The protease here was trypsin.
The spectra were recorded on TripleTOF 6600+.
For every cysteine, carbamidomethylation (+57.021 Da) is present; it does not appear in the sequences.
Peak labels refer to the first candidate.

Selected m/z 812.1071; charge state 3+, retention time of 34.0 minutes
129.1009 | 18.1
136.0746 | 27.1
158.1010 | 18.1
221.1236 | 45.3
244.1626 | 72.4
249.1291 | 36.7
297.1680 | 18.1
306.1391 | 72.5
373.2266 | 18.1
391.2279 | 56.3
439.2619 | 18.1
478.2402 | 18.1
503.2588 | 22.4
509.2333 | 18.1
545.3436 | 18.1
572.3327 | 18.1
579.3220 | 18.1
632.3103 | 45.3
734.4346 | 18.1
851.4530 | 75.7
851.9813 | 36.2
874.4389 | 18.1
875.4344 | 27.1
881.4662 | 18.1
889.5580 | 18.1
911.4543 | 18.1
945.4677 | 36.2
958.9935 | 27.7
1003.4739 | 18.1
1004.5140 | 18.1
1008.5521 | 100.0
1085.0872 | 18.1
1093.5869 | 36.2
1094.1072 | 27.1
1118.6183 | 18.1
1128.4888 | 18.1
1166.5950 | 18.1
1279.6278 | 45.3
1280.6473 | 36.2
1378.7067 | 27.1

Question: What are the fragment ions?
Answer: 244.1626 [y2]; 503.2588 [y4]; 632.3103 [y5]; 875.4344 [y7]; 1003.4739 [y9]; 1279.6278 [y11]; 1378.7067 [y12]; 851.4530 [y15(2+)]; 958.9935 [y17(2+)]; 1008.5521 [y18(2+)]; 1093.5869 [y20(2+)]; 306.1391 [b3]; 129.1009 [y1-18]; 1085.0872 [y20-17(2+)]; 221.1236 [a2]; 136.0746 [imm Y]

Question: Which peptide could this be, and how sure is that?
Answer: {"TFGIVNTPLLVLYGAKDECVPK": "confident, 99%"}

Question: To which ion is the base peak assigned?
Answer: The ion observed at m/z 1008.5521 is y18(2+). It represents the last 18 residues (VNTPLLVLYGAKDECVPK), charge 2+.

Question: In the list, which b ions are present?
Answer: b3.